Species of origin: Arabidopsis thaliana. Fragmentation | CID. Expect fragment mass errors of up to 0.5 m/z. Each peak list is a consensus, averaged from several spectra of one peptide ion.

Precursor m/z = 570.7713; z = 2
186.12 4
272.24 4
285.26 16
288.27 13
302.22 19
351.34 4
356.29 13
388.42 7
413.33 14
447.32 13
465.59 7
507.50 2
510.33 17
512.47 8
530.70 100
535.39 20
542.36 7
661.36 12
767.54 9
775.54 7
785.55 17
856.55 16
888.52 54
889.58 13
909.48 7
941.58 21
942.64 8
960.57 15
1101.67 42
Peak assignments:
785.55 → y8
856.55 → y9 +A
285.26 → b3 +NVA
356.29 → b4 +A
413.33 → b5 +G
661.36 → b7 +M[Oxidation]T
775.54 → b9 +GG
888.52 → b10 +L
909.48 → y10-H2O
542.36 → b6-H2O
941.58 → b11-H2O
186.12 → a2
889.58 → b10 isotope
Top candidate: NVAAGM[Oxidation]TGGLAY
Est. probability: 99%
Could also be: n/a
PTMs: oxidation on M6 | Formula: C48H77N13O17S | Monoisotopic mass: 1139.5281 Da | Intensity explained: 41%